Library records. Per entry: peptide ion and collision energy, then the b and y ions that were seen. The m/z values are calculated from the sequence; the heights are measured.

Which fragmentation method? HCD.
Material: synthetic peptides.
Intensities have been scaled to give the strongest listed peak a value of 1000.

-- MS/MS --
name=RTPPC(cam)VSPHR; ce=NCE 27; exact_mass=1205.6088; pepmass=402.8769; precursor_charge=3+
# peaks
156.593,40 [y2²⁺] | 175.119,210 [y1] | 178.108,90 [b3²⁺] | 205.119,200 [y3²⁺] | 226.634,120 [b4²⁺] | 248.635,200 [y4²⁺] | 258.156,240 [b2] | 306.650,220 [b5²⁺]
312.178,90 [y2] | 355.209,180 [b3] | 399.700,100 [b7²⁺] | 409.231,980 [y3] | 426.711,20 [y7²⁺] | 452.262,10 [b4] | 475.237,50 [y8²⁺] | 496.263,1000 [y4]
595.331,480 [y5] | 612.292,710 [b5] | 711.361,150 [b6] | 755.362,110 [y6] | 798.393,60 [b7] | 852.414,30 [y7]

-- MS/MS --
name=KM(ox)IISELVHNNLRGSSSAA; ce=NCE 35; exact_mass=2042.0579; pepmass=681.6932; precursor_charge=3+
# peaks
161.092,250 [y2] | 195.114,250 [b3²⁺] | 248.124,47 [y3] | 276.138,203 [b2] | 389.222,78 [b3] | 502.306,109 [b4] | 557.273,765 [y11²⁺] | 589.338,62 [b5]
635.311,156 [y7] | 663.350,109 [y13²⁺] | 718.380,266 [b6] | 748.395,172 [y8] | 771.387,187 [y15²⁺] | 827.929,250 [y16²⁺] | 831.464,297 [b7] | 862.438,375 [y9]
884.471,203 [y17²⁺] | 930.533,125 [b8] | 957.989,94 [y18²⁺] | 976.481,1000 [y10] | 1113.540,844 [y11] | 1212.608,234 [y12] | 1325.692,109 [y13]

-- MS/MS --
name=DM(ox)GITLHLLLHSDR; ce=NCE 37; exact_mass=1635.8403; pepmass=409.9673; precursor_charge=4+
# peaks
175.119,770 [y1] | 257.622,460 [y4²⁺] | 263.070,110 [b2] | 290.146,110 [y2] | 314.164,140 [y5²⁺] | 320.091,30 [b3] | 330.854,190 [y8³⁺] | 368.549,70 [y9³⁺]
370.706,90 [y6²⁺] | 377.178,1000 [y3] | 427.248,110 [y7²⁺] | 495.778,340 [y8²⁺] | 514.237,730 [y4] | 602.844,60 [y10²⁺] | 627.321,620 [y5] | 740.405,740 [y6]
853.489,470 [y7] | 990.548,90 [y8]

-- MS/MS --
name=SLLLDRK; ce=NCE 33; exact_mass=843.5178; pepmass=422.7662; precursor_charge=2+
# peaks
147.113,110 [y1] | 201.123,360 [b2] | 266.166,10 [y4²⁺] | 303.214,180 [y2] | 314.207,50 [b3] | 322.708,130 [y5²⁺] | 379.250,30 [y6²⁺] | 418.241,230 [y3]
531.325,680 [y4] | 644.409,1000 [y5] | 757.493,30 [y6]

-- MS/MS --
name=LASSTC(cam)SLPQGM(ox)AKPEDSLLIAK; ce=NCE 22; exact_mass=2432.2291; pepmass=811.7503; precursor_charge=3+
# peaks
185.128,200 [b2] | 272.160,100 [b3] | 807.432,1000 [y15²⁺] | 820.387,200 [b8] | 863.974,100 [y16²⁺] | 907.490,300 [y17²⁺] | 987.505,400 [y18²⁺] | 1038.029,200 [y19²⁺]
1081.545,100 [y20²⁺] | 1125.061,300 [y21²⁺]

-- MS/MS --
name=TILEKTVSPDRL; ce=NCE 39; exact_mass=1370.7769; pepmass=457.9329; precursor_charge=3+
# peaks
132.102,60 [y1] | 215.139,840 [b2] | 250.645,140 [y4²⁺] | 288.203,710 [y2] | 403.230,150 [y3] | 458.267,190 [y8²⁺] | 500.283,670 [y4] | 522.788,20 [y9²⁺]
579.330,10 [y10²⁺] | 587.315,870 [y5] | 620.848,20 [b11²⁺] | 686.383,630 [y6] | 787.431,1000 [y7] | 915.526,300 [y8] | 1044.568,200 [y9]

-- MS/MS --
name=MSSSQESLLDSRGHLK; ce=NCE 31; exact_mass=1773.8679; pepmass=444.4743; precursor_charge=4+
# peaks
147.113,560 [y1] | 219.080,200 [b2] | 260.197,270 [y2] | 306.112,100 [b3] | 349.209,630 [y6²⁺] | 393.144,90 [b4] | 406.722,390 [y7²⁺] | 463.264,990 [y8²⁺]
519.806,610 [y9²⁺] | 521.202,120 [b5] | 563.322,1000 [y10²⁺] | 627.844,380 [y11²⁺] | 691.873,30 [y12²⁺] | 697.410,170 [y6] | 735.389,30 [y13²⁺] | 812.437,270 [y7]
925.521,170 [y8]

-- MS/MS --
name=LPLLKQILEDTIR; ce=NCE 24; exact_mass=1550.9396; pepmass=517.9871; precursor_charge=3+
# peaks
175.119,49 [y1] | 211.144,244 [b2] | 288.203,24 [y2] | 324.228,98 [b3] | 347.237,49 [b6²⁺] | 373.706,98 [y6²⁺] | 389.251,122 [y3] | 403.779,171 [b7²⁺]
437.312,49 [b4] | 460.321,98 [b8²⁺] | 504.278,268 [y4] | 524.842,24 [b9²⁺] | 558.325,195 [y9²⁺] | 565.407,24 [b5] | 582.355,49 [b10²⁺] | 614.867,317 [y10²⁺]
633.320,634 [y5] | 671.409,781 [y11²⁺] | 693.466,98 [b6] | 719.935,1000 [y12²⁺] | 746.404,244 [y6] | 806.550,146 [b7] | 859.488,49 [y7] | 987.547,49 [y8]

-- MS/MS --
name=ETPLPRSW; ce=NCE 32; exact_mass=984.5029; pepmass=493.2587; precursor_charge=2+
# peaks
205.097,20 [y1] | 231.098,40 [b2] | 273.145,20 [y4²⁺] | 292.129,80 [y2] | 378.214,140 [y6²⁺] | 428.737,10 [y7²⁺] | 448.230,20 [y3] | 545.283,1000 [y4]
658.367,110 [y5] | 755.420,490 [y6]

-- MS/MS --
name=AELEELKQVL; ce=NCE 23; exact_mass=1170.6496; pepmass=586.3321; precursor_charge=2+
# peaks
132.102,370 [y1] | 201.087,660 [b2] | 231.170,270 [y2] | 314.171,230 [b3] | 359.229,60 [y3] | 443.214,150 [b4] | 471.251,690 [b8²⁺] | 486.292,360 [y8²⁺]
487.324,280 [y4] | 520.785,310 [b9²⁺] | 550.814,20 [y9²⁺] | 572.256,150 [b5] | 600.408,220 [y5] | 685.340,220 [b6] | 729.451,310 [y6] | 813.435,260 [b7]
858.493,380 [y7] | 941.494,1000 [b8] | 971.577,350 [y8] | 1040.562,470 [b9]

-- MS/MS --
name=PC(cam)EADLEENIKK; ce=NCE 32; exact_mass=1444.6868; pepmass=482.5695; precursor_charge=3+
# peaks
147.113,220 [y1] | 251.671,30 [y4²⁺] | 258.091,260 [b2] | 275.208,280 [y2] | 316.192,30 [y5²⁺] | 380.714,30 [y6²⁺] | 387.133,230 [b3] | 388.292,90 [y3]
437.256,70 [y7²⁺] | 458.170,240 [b4] | 494.769,20 [y8²⁺] | 502.335,180 [y4] | 530.288,20 [y9²⁺] | 573.197,1000 [b5] | 594.809,30 [y10²⁺] | 631.377,380 [y5]
674.824,90 [y11²⁺] | 686.281,160 [b6] | 760.420,270 [y6] | 815.324,50 [b7] | 873.504,50 [y7] | 944.367,20 [b8] | 988.531,40 [y8] | 1058.410,20 [b9]
1059.568,40 [y9]

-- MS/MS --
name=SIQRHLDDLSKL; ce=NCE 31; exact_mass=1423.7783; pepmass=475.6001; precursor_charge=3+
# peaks
132.102,310 [y1] | 201.123,150 [b2] | 243.145,60 [b4²⁺] | 260.197,190 [y2] | 311.675,180 [b5²⁺] | 425.730,290 [b7²⁺] | 460.313,70 [y4] | 483.244,1000 [b8²⁺]
485.283,150 [b4] | 539.786,230 [b9²⁺] | 583.302,190 [b10²⁺] | 612.838,170 [y10²⁺] | 622.342,270 [b5] | 690.367,130 [y6] | 735.426,90 [b6] | 965.480,270 [b8]
1078.564,110 [b9]